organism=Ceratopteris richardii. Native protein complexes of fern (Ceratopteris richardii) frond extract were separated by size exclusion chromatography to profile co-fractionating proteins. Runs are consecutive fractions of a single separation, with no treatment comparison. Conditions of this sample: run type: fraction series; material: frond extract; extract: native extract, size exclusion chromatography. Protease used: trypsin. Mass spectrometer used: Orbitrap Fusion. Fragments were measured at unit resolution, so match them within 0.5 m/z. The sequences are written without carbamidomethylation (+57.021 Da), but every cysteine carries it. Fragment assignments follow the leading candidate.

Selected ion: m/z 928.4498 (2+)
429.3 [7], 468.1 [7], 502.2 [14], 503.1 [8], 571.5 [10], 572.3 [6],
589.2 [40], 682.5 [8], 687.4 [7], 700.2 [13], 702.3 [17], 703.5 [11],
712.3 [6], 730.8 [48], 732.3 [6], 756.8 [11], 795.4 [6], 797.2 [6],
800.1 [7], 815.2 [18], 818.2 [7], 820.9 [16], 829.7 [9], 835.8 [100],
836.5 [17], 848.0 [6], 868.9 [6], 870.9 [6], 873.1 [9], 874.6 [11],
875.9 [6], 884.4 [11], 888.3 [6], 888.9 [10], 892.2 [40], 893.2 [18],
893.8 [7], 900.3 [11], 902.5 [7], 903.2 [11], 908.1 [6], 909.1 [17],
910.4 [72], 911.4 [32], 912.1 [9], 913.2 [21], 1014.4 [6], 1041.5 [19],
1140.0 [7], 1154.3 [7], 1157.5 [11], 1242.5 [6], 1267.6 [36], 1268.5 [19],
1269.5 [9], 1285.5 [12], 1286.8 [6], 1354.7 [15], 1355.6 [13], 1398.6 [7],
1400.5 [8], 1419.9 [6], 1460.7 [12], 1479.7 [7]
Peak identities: 502.2 (y4) | 589.2 (y5) | 702.3 (y6) | 1041.5 (y9) | 1285.5 (y11) | 1398.6 (y12) | 870.9 (y15++) | 1267.6 (b11) | 1354.7 (b12) | 572.3 (y5-NH3) | 797.2 (b7-H2O) | 700.2 (b6 or y12++) | 910.4 (b8-H2O or y8-H2O) | 1355.6 (b12 M+1)
Proposed peptide: DTLQIEDIPELSPDDR (confident, 99%)
Theoretical neutral mass: 1854.8847 Da | Mass error: +0.2 ppm | Intensity explained: 30% | Protein's organism: Ceratopteris richardii | Neutral mass: 1854.885 Da | Residues the ladder does not order: T2-Q4, E6-D7, I8-E10, P13-R16